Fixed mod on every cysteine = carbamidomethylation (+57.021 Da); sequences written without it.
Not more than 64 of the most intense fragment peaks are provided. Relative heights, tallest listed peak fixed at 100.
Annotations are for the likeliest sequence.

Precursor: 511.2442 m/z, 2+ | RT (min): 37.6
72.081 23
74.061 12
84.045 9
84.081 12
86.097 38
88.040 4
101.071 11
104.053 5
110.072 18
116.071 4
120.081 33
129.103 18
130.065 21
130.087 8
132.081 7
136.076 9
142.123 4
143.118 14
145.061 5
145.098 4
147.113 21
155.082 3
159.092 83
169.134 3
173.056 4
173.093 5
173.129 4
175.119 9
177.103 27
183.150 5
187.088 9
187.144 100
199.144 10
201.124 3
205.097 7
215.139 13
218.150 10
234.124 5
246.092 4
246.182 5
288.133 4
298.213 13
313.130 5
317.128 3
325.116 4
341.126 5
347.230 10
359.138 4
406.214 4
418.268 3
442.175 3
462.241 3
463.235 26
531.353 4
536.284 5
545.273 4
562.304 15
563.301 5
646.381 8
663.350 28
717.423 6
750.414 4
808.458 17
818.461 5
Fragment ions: 147.11 is y1, 218.15 is y2, 406.21 is y4, 463.24 is y5, 562.30 is y6, 663.35 is y7, 173.06 is b2, 359.14 is b3, 129.10 is y1-H2O, 130.09 is y1-NH3, 201.12 is y2-NH3, 545.27 is y6-NH3, 341.13 is b3-H2O, 442.18 is b4-H2O, 88.04 is a1, 145.06 is a2, 246.09 is int. GGM, 317.13 is int. GGMA, 72.08 is imm V, 74.06 is imm T, 84.08 is imm K-NH3, 104.05 is imm M, 159.09 is imm W
Interpretation: DGWTVGGMAK
Posterior probability: 0.99
Mods: none
Molecular formula: C44H68N12O14S
Error: +3.9 ppm
Intensity explained: 39%
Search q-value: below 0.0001
Observed mass: 1020.474 Da
Order not shown by the fragments: D1-G2, G7-M8

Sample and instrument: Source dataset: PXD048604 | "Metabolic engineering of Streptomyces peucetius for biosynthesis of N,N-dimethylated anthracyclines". The sample was sourced from Streptomyces peucetius subsp. caesius. The sample was digested using trypsin. Run on Q Exactive HF, fragmented with HCD.